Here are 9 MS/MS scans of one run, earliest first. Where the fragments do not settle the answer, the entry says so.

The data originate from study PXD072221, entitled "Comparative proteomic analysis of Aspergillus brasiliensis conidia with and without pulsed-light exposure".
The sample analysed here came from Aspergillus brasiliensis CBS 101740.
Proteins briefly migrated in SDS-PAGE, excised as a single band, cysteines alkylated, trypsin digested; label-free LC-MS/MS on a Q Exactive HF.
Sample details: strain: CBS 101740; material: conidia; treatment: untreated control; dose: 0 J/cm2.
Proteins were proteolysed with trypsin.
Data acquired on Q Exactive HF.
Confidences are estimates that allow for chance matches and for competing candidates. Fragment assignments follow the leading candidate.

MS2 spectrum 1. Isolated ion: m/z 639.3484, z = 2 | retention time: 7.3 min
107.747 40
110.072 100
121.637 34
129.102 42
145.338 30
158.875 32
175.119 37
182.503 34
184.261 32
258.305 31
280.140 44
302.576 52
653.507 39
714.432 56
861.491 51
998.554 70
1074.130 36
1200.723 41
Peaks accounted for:
- 175.119: y1
- 714.432: y7
- 861.491: y8
- 998.554: y9
- 280.140: b3
- 110.072: immonium H
Putative IDs:
1. AAHHFGGPSLKR - 90%
Chemical formula: C57H88N20O14; Theoretical neutral mass: 1276.6789 Da; Protein match: NAD-dependent epimerase/dehydratase domain-containing protein (ASPBRDRAFT_666527, A0A1L9U3A9)

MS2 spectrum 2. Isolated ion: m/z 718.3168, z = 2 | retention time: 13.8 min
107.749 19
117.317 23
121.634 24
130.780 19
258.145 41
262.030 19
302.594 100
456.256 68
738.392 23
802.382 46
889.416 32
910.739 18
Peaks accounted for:
- 802.382: y7
- 889.416: y8
- 258.145: b3
- 738.392: y7-CH4SO
Putative IDs:
1. TGVEC[+57.0215]SPPM[+15.9949]TNAR - 70%

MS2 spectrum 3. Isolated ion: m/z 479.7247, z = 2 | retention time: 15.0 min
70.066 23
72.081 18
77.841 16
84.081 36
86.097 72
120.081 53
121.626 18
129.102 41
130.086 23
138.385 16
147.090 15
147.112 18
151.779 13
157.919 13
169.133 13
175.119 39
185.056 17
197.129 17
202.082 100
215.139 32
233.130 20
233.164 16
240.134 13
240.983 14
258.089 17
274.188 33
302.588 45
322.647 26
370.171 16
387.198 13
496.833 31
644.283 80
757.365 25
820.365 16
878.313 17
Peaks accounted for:
- 175.119: y1
- 387.198: y3
- 644.283: y5
- 322.647: y5^2
- 757.365: y6
- 202.082: b2
- 370.171: y3-NH3
- 185.056: b2-NH3
- 258.089: internal PC[+57.0215]
- 70.066: immonium P
- 86.097: immonium L/I
Putative IDs:
1. SNLPC[+57.0215]PDR - 70%

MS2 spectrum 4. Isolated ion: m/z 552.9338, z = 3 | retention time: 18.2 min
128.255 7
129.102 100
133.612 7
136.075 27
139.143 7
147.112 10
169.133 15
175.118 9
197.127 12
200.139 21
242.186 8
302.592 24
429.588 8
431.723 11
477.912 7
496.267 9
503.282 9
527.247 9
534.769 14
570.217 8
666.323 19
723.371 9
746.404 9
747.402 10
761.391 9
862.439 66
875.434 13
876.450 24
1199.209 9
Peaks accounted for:
- 147.112: y1
- 503.282: y4
- 723.371: y6
- 200.139: b2
- 129.102: y1-H2O
- 242.186: y2-H2O
- 136.075: immonium Y
Putative IDs:
1. KAGYQEQEGYENLK - 90%
Chemical formula: C72H109N19O26; Theoretical neutral mass: 1655.7791 Da; Protein match: Protein transport protein SEC23 (ASPBRDRAFT_118387, A0A1L9UTT4)

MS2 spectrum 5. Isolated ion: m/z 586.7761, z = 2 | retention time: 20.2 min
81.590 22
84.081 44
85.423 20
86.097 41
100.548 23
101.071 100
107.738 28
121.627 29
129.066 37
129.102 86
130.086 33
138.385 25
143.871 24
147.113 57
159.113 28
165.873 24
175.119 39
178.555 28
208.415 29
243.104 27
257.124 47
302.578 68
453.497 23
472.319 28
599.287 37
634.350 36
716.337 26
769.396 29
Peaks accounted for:
- 147.113: y1
- 599.287: y5
- 769.396: y7
- 129.066: b2
- 257.124: b3
- 129.102: y1-H2O
- 130.086: y1-NH3
- 634.350: y6-CH4SO
- 101.071: a2
- 84.081: immonium K-NH3
Putative IDs:
1. GAQM[+15.9949]AVFSAM[+15.9949]K - 80%

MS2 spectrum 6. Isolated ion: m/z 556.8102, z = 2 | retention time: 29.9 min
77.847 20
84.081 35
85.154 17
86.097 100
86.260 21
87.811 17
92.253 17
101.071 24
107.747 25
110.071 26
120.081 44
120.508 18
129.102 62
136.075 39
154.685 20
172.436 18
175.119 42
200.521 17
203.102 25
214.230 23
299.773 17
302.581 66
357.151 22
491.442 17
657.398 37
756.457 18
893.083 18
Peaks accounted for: no ion series assigned
Putative IDs: no peptide assigned

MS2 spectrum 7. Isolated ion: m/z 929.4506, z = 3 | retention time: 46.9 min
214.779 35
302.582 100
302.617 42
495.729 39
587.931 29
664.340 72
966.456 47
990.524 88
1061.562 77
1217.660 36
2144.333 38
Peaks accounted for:
- 664.340: y6
- 990.524: y10
- 1061.562: y11
- 1217.660: y13
Putative IDs:
1. SM[+15.9949]QKENEYGSTAVAGGVAGGVIGQQGFK - 60%

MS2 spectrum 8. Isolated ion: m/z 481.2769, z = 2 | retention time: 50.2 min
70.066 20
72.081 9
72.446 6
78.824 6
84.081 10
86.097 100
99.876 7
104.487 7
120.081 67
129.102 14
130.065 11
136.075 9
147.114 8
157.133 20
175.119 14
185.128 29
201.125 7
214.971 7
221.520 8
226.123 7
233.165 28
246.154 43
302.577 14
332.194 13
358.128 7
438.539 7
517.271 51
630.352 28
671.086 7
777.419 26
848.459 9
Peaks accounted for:
- 175.119: y1
- 246.154: y2
- 517.271: y5
- 630.352: y6
- 777.419: y7
- 848.459: y8
- 185.128: b2
- 332.194: b3
- 157.133: a2
- 72.081: immonium V
- 86.097: immonium L/I
- 120.081: immonium F
Putative IDs:
1. IAFIGVDAR - 90%
Chemical formula: C44H72N12O12; Theoretical neutral mass: 960.5393 Da

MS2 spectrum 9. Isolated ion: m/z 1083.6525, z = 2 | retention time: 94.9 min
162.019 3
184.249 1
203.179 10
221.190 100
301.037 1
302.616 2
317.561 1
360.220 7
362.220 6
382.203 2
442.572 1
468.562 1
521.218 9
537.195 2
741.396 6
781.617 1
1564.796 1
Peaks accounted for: no ion series assigned
Putative IDs: no confident match